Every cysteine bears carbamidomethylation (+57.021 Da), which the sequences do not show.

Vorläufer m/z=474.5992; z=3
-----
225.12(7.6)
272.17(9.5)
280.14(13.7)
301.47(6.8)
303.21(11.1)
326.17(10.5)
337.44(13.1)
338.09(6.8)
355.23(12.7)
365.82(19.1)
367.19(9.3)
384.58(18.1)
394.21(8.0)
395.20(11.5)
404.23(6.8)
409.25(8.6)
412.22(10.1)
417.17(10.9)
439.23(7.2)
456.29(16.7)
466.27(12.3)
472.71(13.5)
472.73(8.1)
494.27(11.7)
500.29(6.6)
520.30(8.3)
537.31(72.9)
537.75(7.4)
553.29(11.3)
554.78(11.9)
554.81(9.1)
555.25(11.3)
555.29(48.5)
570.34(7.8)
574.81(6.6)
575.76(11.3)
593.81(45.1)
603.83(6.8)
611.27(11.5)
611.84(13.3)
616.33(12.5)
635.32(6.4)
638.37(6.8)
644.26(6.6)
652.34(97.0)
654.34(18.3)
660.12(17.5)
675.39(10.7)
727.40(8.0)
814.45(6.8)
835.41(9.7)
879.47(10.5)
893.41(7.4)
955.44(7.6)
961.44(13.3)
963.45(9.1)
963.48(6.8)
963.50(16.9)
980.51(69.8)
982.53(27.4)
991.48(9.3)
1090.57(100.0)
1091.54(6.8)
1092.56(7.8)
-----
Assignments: 303.21 [y2 +RK], 466.27 [y3 +Y], 537.31 [y4 +A], 652.34 [y5 +D], 879.47 [y7 +NI], 980.51 [y8 +T], 554.78 [y9++ +Q], 635.32 [y5-NH3], 1090.57 [y9-H2O], 1091.54 [y9-NH3], 355.23 [internal-IIQ]
Peptide call: SIIQTNIDAYRK
Certainty: near certain
PTMs: none; Chemical formula: C62H104N18O20; Theoretical neutral mass: 1420.7674 Da; Precursor mass error: +5.9 ppm; Intensity explained: 39%; Bonds covered: 7 of 11; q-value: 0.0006; From protein: Isoleucine--tRNA ligase (ileS, P0C123); Organism: Brucella abortus; Residues whose order the peaks leave open: S1-I3, N6-I7, R11-K12

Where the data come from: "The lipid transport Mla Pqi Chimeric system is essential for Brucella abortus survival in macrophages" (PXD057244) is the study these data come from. Source organism: Brucella abortus. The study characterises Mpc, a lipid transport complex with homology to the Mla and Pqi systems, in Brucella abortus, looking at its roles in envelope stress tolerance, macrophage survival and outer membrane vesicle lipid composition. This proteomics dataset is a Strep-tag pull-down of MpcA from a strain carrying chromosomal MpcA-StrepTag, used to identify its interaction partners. Experimental condition: material: cell lysate; extract: Strep-tag affinity pull-down of MpcA (MagStrep XT beads). Peptides were produced with trypsin as the protease. The instrument in this experiment was timsTOF Pro.